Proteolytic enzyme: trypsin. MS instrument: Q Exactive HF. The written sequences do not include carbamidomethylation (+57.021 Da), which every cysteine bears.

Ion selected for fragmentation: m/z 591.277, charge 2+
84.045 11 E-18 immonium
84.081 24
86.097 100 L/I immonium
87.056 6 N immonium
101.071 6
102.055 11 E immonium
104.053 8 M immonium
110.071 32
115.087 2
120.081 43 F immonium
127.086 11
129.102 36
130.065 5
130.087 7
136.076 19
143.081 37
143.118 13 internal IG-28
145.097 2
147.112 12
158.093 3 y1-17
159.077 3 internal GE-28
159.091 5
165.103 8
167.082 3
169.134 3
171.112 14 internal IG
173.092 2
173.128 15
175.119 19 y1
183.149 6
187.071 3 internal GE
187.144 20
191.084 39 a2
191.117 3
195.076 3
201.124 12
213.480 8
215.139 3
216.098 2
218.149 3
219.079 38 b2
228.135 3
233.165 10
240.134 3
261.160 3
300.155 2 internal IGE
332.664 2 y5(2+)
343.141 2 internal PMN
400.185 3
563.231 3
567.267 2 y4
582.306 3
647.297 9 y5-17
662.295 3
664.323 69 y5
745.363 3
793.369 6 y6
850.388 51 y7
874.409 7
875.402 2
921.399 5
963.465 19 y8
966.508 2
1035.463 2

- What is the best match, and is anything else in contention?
  1. SMIGEPMNFR: 0.99

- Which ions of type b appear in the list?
  b2.

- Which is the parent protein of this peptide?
  CRIB domain-containing protein (DPMN_138328, A0A9D4JEJ4), residues 27 to 36.

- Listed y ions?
  y1, y4, y5, y6, y7 and y8.